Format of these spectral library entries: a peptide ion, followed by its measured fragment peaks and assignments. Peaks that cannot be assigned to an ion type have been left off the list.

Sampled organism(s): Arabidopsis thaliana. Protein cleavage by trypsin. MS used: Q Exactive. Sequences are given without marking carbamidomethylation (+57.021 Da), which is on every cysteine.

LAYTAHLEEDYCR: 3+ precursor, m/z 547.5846
- 498.212  217 [y3]
- 561.239  589 [y8^2]
- 596.757  176 [y9^2]
- 613.244  129 [y4]
- 647.285  308 [y10^2]
- 728.811  612 [y11^2]
- 742.283  192 [y5]
- 764.331  494 [y12^2]
- 871.324  838 [y6]
- 984.408  999 [y7]
- 1121.464  456 [y8]
- 1192.506  324 [y9]
Confidence: near certain, 99%

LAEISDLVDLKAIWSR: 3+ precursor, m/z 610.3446
- 437.267  71 [y7^2]
- 448.230  137 [y3]
- 494.785  111 [y8^2]
- 561.312  127 [y4]
- 600.853  251 [y10^2]
- 632.351  470 [y5]
- 649.359  71 [y11-18^2]
- 658.368  231 [y11^2]
- 701.887  861 [y12^2]
- 758.432  497 [y13^2]
- 760.446  422 [y6]
- 813.950  199 [y14-18^2]
- 822.952  522 [y14^2]
- 858.472  330 [y15^2]
- 873.531  417 [y7]
- 971.541  51 [y8-17]
- 988.556  999 [y8]
- 1087.627  697 [y9]
- 1200.714  219 [y10]
- 1315.733  271 [y11]
- 1402.767  554 [y12]
Confidence: near certain, 99%